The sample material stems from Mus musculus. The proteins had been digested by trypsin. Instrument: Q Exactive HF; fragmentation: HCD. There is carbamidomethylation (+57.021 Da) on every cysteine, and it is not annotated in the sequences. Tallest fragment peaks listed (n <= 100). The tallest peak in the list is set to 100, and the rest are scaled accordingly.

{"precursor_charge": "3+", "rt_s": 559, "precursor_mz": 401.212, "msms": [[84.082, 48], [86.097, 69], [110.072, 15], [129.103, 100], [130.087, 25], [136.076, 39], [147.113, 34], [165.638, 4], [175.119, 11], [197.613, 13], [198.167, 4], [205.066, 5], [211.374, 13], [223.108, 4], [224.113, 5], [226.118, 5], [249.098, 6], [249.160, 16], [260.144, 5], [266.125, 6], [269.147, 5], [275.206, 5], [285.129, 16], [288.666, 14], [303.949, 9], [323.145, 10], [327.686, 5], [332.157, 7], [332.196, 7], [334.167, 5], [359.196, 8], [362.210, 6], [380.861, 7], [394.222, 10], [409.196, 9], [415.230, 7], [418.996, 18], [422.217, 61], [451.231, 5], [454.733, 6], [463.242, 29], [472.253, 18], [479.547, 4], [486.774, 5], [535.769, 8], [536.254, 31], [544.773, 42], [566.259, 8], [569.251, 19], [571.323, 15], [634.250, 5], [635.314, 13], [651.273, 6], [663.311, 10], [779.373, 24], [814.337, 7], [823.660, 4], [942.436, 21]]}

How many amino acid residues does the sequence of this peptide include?
Residues: 9.

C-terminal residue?
K = lysine.

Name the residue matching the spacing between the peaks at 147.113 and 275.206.
The difference is 128.093, which corresponds to lysine (K), residue mass 128.095.

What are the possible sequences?
1. IYSDREYKK (confidence 99%)

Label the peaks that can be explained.
129.10: y1-H2O
86.10: Imm-L/I
84.08: Imm-K-NH3
544.77: y8(2+)
136.08: Imm-Y
147.11: y1
536.25: y8-NH3(2+)
463.24: y7(2+)
130.09: y1-NH3
249.16: a2
635.31: b5
535.77: y8-H2O(2+)
454.73: y7-NH3(2+)
362.21: y5(2+)
275.21: y2
Likely also present: RHDKPDFER, 3+, precursor 400.54. Ions: y1 175.12, b3 409.20, y3 451.23, y4 566.26, y5 663.31